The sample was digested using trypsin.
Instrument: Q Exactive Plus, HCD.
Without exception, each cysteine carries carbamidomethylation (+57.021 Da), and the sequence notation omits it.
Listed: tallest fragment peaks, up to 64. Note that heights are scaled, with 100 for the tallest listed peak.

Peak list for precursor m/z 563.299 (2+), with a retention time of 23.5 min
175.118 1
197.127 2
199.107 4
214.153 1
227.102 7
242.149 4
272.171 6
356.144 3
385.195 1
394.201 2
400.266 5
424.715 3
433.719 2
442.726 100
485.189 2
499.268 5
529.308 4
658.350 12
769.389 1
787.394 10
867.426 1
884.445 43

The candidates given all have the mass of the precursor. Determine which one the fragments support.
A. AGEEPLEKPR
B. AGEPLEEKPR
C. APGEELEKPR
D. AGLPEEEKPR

Pick D, AGLPEEEKPR. Series b and y, matched ions: 5 for A, 6 for B, 4 for C and 11 for D.

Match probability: 0.99
Matched peaks: 175.118 = y1, 272.171 = y2, 400.266 = y3, 529.308 = y4, 658.350 = y5, 787.394 = y6, 394.201 = y6++, 884.445 = y7, 442.726 = y7++, 499.268 = y8++, 242.149 = b3, 769.389 = y6-H2O, 385.195 = y6-H2O++, 867.426 = y7-NH3, 433.719 = y7-H2O++, 214.153 = a3, 199.107 = int(PE-CO), 227.102 = int(PE), 356.144 = int(PEE), 485.189 = int(PEEE)